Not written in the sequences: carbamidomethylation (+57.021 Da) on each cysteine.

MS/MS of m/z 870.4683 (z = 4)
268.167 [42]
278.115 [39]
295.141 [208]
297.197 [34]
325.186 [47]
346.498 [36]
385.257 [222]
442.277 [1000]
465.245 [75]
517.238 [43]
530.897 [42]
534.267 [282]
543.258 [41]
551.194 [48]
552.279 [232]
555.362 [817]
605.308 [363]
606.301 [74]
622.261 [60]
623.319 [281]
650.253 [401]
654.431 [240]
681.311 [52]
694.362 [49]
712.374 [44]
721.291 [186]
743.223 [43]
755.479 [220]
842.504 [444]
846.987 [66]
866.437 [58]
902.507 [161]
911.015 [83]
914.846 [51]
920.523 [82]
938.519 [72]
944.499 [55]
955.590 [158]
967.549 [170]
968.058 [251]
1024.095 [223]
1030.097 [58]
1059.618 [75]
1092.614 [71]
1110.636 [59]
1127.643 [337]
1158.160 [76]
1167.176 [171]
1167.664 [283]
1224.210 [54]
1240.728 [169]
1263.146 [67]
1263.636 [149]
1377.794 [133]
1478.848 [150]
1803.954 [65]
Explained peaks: {"y3": 385.257, "y4": 442.277, "y5": 555.362, "y6": 654.431, "y7": 755.479, "y8": 842.504, "y9": 955.590, "y11": 1127.643, "y12": 1240.728, "y13": 1377.794, "y14": 1478.848, "y16++": 846.987, "y17++": 911.015, "y18++": 967.549, "y19++": 1024.095, "y20++": 1059.618, "y22++": 1167.176, "b5": 551.194, "b6": 650.253, "b7": 721.291, "y17-NH3++": 902.507, "y22-H2O++": 1158.160, "b6-H3PO4": 552.279, "b7-H3PO4": 623.319, "b13-H3PO4": 1263.636, "a6": 622.261, "internal VAP": 268.167, "internal PQV": 325.186, "y18++ isotope": 968.058}
Match: ASS[Phospho]PQVAPQSLNTALLQTLTHLGDISTVLGPLR
Match confidence: likely
Other possibilities: AS[Phospho]SPQVAPQSLNTALLQTLTHLGDISTVLGPLR (unlikely)
The peaks do not settle the modification site.
Measured neutral mass: 3477.844 Da

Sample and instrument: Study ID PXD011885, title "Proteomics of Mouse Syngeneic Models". This sample is of Mus musculus origin. Protease used: trypsin. Setup: Q Exactive, HCD.